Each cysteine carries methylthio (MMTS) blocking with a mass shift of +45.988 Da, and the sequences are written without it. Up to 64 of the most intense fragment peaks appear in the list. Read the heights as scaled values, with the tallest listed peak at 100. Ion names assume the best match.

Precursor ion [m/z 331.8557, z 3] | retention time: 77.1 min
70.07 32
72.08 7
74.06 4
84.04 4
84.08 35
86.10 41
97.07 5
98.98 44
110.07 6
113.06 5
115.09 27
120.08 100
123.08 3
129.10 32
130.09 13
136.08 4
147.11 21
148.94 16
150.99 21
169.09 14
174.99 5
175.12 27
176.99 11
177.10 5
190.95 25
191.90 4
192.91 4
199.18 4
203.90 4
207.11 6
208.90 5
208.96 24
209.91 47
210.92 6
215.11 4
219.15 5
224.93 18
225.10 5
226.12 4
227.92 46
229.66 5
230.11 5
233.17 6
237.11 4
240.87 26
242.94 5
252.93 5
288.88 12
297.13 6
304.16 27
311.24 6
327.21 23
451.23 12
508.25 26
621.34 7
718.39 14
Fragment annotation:
m/z 175.12: y1 +R
m/z 304.16: y2 +E
m/z 451.23: y3 +F
m/z 226.12: y3²⁺
m/z 508.25: y4 +G
m/z 621.34: y5 +L
m/z 718.39: y6 +P
m/z 70.07: immonium P
m/z 84.04: immonium E-H2O
m/z 84.08: immonium K-NH3
m/z 86.10: immonium L/I
m/z 120.08: immonium F
Possible peptides: {"FKPLGFER": "99%"}
Modified residues: none; Chemical formula: C48H72N12O11; Calculated mass: 992.5444 Da; Precursor error: +0.9 ppm; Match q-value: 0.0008; Taxon: Saccharomyces cerevisiae

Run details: The sample was obtained from Saccharomyces cerevisiae. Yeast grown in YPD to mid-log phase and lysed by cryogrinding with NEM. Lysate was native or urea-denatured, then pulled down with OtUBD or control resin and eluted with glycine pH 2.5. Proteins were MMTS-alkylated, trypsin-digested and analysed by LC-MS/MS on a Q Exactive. Enzyme: trypsin. Note that the instrument was Q Exactive.